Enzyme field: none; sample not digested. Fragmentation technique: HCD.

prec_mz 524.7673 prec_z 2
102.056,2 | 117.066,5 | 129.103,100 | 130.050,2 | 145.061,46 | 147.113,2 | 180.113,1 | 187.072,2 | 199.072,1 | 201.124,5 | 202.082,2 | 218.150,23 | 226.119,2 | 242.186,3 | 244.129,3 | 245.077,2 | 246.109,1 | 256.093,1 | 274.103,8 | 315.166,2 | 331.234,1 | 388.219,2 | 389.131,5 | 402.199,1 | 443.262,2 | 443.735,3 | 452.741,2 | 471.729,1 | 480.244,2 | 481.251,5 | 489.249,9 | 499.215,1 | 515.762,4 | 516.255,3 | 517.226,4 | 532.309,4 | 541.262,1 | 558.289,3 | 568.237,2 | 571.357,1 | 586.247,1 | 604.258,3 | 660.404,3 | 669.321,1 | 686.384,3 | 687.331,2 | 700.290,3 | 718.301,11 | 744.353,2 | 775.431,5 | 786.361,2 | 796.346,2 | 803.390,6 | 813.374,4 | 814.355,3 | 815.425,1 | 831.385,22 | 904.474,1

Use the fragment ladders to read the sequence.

From precursor m/z 524.7673 and charge 2+, the neutral mass comes to 1047.520 Da.

The y ions, taken from the C-terminus, build up from water plus a proton (19.018):
y2 218.150: +199.132 = perhaps A + K (order unknown)
y3 331.234: +113.084 = L/I
y5 532.309: +201.075 = perhaps N + S (order unknown)
y6 660.404: +128.095 = K
y7 775.431: +115.027 = D
y8 904.474: +129.043 = E
Step from the final y ion to the whole peptide (MH+): 144.05 = perhaps G + S (order unknown)

The b series is read from the N-terminus and starts from a proton (1.007):
b2 145.061: +144.054 = perhaps G + S (order unknown)
b3 274.103: +129.042 = E
b4 389.131: +115.028 = D
b5 517.226: +128.095 = K
b6 604.258: +87.032 = S
b7 718.301: +114.043 = N
b8 831.385: +113.084 = L/I
Interval from the last b ion to the full peptide (MH+ less H2O): 199.13 = perhaps A + K (order unknown)

What the steps support is {144.054}EDKSNL{199.132}; they leave the rest open. L is written for L/I.

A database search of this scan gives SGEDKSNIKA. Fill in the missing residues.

144.054 = SG (calculated 144.053)
199.132 = KA (calculated 199.132)
Whole peptide: calculated 1047.520 Da, measured 1047.520.

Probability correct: 99%
Assigned peaks:
218.150: y2
331.234: y3
532.309: y5
660.404: y6
775.431: y7
388.219: y7^2
904.474: y8
452.741: y8^2
481.251: y9^2
145.061: b2
274.103: b3
389.131: b4
517.226: b5
604.258: b6
718.301: b7
831.385: b8
480.244: b9^2
201.124: y2-NH3
443.735: y8-H2O^2
256.093: b3-H2O
499.215: b5-H2O
586.247: b6-H2O
700.290: b7-H2O
813.374: b8-H2O
814.355: b8-NH3
471.729: b9-NH3^2
117.066: a2
246.109: a3
803.390: a8
515.762: parent-H2O^2
516.255: parent-NH3^2
187.072: internal-GE
202.082: internal-SN
242.186: internal-IK
244.129: internal-DK
245.077: internal-ED
315.166: internal-SNI
443.262: internal-KSNI
102.056: Imm-E